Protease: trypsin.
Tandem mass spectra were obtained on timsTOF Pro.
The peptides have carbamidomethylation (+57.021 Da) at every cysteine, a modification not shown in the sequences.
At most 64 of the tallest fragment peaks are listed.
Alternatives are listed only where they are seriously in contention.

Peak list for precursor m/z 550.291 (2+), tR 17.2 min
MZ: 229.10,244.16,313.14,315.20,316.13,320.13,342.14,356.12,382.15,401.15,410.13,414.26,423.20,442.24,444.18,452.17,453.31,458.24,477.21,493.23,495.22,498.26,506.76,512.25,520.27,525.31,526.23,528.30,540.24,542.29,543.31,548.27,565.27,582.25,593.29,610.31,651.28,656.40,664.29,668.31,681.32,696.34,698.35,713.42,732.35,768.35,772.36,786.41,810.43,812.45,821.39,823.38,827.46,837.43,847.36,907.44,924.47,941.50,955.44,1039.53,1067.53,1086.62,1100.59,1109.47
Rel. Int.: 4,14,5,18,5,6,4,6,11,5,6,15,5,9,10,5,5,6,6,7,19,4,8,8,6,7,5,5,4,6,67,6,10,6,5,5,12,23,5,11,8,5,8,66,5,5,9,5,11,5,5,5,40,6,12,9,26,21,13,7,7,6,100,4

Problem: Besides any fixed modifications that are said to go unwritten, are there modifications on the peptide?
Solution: No, nothing to report.

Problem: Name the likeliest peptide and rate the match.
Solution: ASNNGIEVAPK
Chance of being right: 99%

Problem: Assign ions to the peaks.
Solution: y2 244.16; y3 315.20; b5 444.18; y5-H2O 525.31; b6-NH3 540.24; y5 543.31; y6 656.40; b7-H2O 668.31; y7 713.42; b8-NH3 768.35; y8-NH3 810.43; y8 827.46; y9-NH3 924.47; y9 941.50

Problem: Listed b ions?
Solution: b5.

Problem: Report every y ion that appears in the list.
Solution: y2, y3, y5, y6, y7, y8 and y9.